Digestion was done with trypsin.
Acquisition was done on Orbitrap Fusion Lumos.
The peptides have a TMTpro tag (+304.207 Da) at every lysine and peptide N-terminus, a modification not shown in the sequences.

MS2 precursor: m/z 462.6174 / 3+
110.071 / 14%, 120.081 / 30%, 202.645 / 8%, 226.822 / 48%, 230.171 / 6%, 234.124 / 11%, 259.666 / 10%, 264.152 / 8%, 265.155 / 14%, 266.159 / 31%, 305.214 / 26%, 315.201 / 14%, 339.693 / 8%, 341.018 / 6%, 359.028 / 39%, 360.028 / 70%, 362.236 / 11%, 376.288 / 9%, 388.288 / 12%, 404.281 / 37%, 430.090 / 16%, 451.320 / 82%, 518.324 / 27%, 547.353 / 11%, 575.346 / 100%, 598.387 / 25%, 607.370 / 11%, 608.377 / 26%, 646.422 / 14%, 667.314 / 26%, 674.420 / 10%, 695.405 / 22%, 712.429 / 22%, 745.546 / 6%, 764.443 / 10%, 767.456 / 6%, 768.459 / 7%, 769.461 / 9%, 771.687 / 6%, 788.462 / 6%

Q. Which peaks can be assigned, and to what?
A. 451.32 [y1]; 598.39 [y2]; 712.43 [y3]; 404.28 [b1]; 518.32 [b2]; 575.35 [b3]; 674.42 [b4]; 788.46 [b5]; 695.41 [y3-NH3]; 376.29 [a1]; 547.35 [a3]; 646.42 [a4]; 120.08 [Imm-F]; 305.21 [tag ion]

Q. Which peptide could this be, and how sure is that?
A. VNGVNFK
Est. probability: 0.99